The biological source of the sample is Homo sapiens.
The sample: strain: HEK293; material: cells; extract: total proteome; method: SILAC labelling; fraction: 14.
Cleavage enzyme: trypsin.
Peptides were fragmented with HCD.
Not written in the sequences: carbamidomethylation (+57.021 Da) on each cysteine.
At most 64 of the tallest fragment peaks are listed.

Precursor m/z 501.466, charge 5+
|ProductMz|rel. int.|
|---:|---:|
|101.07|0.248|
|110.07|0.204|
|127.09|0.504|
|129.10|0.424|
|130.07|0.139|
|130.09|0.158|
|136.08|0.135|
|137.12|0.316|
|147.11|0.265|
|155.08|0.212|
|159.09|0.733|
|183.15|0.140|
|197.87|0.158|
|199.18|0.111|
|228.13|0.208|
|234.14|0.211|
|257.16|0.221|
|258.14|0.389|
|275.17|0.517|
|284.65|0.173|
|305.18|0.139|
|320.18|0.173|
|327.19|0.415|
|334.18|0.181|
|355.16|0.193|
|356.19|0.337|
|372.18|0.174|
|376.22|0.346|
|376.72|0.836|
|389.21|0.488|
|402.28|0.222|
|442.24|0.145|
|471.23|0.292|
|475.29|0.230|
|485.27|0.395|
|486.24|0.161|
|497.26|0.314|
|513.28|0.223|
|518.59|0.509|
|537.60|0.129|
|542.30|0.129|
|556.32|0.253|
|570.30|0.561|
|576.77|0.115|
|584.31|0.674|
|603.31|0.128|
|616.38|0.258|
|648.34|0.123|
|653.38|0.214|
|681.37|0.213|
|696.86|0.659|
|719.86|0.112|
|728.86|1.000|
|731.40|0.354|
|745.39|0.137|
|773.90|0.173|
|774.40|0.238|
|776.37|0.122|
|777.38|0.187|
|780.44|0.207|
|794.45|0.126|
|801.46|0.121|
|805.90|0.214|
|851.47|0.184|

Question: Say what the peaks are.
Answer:
101.07 imm(Q)
110.07 imm(H)
129.10 a2
130.09 y1-NH3
147.11 y1
234.14 y2
258.14 a3
305.18 y3
334.18 b6²⁺
376.22 y4
442.24 b4
471.23 internal GERQ
475.29 y5
486.24 y13³⁺
518.59 y14³⁺
537.60 y15³⁺
542.30 a5
570.30 b5
696.86 y13-CH4SO²⁺
719.86 y13-H2O²⁺
728.86 y13²⁺
745.39 y14-CH4SO²⁺
773.90 y15-CH4SO²⁺
774.40 y15-CH4SO²⁺ 13C
777.38 y14²⁺
780.44 b7
805.90 y15²⁺

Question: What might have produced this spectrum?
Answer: VGERQPLLGPPESM(+15.99)REHVVAASK
Match probability: 99%

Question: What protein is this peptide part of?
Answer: Eukaryotic translation initiation factor 3 subunit C-like protein (EIF3CL, B5ME19), residues 721 to 743; number of other genes with the same peptide: 1.

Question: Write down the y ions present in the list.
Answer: y1, y2, y3, y4, y5, y13, y14 and y15.